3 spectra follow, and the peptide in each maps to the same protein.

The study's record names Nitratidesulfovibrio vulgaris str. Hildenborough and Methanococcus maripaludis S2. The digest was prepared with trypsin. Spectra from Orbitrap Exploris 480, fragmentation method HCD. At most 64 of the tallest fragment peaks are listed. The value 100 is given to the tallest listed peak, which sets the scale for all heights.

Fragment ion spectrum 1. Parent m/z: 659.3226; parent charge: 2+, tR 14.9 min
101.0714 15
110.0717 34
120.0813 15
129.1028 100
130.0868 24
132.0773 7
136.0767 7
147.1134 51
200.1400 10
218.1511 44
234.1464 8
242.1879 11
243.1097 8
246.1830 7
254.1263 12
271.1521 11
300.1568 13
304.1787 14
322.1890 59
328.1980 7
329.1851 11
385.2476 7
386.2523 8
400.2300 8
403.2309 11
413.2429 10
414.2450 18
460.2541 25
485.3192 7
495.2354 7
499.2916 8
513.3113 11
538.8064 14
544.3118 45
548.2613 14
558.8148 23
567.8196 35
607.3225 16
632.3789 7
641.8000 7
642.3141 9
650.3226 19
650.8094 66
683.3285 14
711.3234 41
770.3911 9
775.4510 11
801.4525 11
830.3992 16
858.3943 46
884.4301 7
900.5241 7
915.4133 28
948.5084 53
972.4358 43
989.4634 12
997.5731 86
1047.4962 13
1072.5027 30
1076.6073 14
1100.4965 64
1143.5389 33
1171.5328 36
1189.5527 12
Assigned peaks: {"101.0714": "imm. Q", "120.0813": "imm. F", "129.1028": "y1-H2O", "130.0868": "y1-NH3", "136.0767": "imm. Y", "147.1134": "y1", "200.1400": "y2-H2O", "218.1511": "y2", "243.1097": "internal GGQ", "254.1263": "b2-NH3", "271.1521": "b2", "328.1980": "y3-H2O", "329.1851": "y3-NH3", "403.2309": "y4", "460.2541": "y5", "548.2613": "b4", "607.3225": "y6", "650.3226": "prec-H2O++", "650.8094": "prec-NH3++", "683.3285": "a5", "711.3234": "b5", "770.3911": "y7", "830.3992": "a6", "858.3943": "b6", "884.4301": "y8", "915.4133": "b7", "972.4358": "b8", "1047.4962": "y9", "1072.5027": "a9", "1100.4965": "b9", "1143.5389": "a10", "1171.5328": "b10"}
Shortlist: {"NRYNYFGGQAK": "99%"}
Likely co-fragmented peptide: AIHPVTGVPGGVSK/2 at m/z 659.88, with y2 234.1464, b3 322.1890, y6 544.3118, b8 775.4510, y9 801.4525, y10 900.5241, y11 997.5731

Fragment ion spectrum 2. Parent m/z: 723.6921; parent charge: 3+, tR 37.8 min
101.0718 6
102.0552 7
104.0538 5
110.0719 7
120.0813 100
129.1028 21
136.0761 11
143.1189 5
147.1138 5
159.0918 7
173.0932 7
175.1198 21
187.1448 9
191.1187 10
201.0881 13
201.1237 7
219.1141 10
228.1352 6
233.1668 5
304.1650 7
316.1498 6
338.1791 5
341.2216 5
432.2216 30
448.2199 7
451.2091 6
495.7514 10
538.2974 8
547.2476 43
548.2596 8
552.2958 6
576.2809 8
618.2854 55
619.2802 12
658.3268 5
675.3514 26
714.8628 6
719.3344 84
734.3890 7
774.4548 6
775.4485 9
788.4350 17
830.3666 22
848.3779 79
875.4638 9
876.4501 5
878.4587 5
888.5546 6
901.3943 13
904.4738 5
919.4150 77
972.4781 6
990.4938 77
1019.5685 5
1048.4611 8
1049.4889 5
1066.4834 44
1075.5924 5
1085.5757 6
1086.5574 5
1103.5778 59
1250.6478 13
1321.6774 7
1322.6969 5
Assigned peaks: {"101.0718": "imm. Q", "102.0552": "imm. E", "120.0813": "imm. F", "173.0932": "internal TA", "175.1198": "y1", "191.1187": "internal FA-CO", "201.0881": "internal AE", "201.1237": "internal IS", "219.1141": "internal FA", "228.1352": "internal VQ", "304.1650": "y2", "316.1498": "internal ISD", "338.1791": "b6++", "341.2216": "internal VQI", "432.2216": "y3", "448.2199": "b4", "451.2091": "y8-H2O++", "495.7514": "b9++", "547.2476": "y4", "552.2958": "b10++", "618.2854": "y5", "658.3268": "b6-NH3", "675.3514": "b6", "719.3344": "y6", "788.4350": "b7", "830.3666": "y7-H2O", "848.3779": "y7", "875.4638": "b8", "901.3943": "y8-H2O", "919.4150": "y8", "972.4781": "b9-H2O", "990.4938": "b9", "1048.4611": "y9-H2O", "1066.4834": "y9", "1085.5757": "b10-H2O", "1086.5574": "b10-NH3", "1103.5778": "b10", "1250.6478": "b11", "1321.6774": "b12"}
Shortlist: {"KDGFVQISDIFAETADQER": "99%"}

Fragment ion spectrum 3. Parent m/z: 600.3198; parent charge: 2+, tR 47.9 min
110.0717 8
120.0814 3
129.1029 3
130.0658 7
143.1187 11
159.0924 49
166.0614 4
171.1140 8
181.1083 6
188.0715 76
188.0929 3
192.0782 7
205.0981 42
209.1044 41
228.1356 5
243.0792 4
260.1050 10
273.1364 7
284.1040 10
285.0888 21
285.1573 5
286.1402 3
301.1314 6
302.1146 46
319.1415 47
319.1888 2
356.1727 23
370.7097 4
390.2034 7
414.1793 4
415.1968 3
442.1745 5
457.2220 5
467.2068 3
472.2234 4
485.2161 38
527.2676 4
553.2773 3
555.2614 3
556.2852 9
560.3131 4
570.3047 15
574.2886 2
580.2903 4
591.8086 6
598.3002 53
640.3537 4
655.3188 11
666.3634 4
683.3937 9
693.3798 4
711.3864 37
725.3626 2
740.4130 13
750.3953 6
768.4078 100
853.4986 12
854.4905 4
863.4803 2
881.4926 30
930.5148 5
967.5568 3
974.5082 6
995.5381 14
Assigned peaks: {"110.0717": "imm. H", "120.0814": "imm. F", "143.1187": "internal LG-CO", "159.0924": "imm. W", "171.1140": "internal LG", "181.1083": "a2", "205.0981": "y1", "209.1044": "b2", "228.1356": "internal IN", "285.1573": "internal GIN", "301.1314": "y2-H2O", "302.1146": "y2-NH3", "319.1415": "y2", "356.1727": "b3", "390.2034": "internal FEL", "414.1793": "internal HFE", "415.1968": "y3-NH3", "457.2220": "a4", "467.2068": "b4-H2O", "472.2234": "y4-NH3", "485.2161": "b4", "527.2676": "internal HFEL", "556.2852": "y9-NH3++", "570.3047": "a5", "580.2903": "b5-H2O", "591.8086": "prec-NH3++", "598.3002": "b5", "683.3937": "a6", "693.3798": "b6-H2O", "711.3864": "b6", "740.4130": "a7", "750.3953": "b7-H2O", "768.4078": "b7", "853.4986": "a8", "863.4803": "b8-H2O", "881.4926": "b8", "974.5082": "y8-NH3", "995.5381": "b9"}
Shortlist: {"AHFELLGINW": "99%"}

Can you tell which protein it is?
Rubrerythrin (rbr, P24931, Nitratidesulfovibrio vulgaris).

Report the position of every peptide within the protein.
NRYNYFGGQAK (25-35), KDGFVQISDIFAETADQER (36-54), AHFELLGINW (182-191).

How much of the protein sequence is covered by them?
The protein has 191 residues and they cover 40 of them (21%).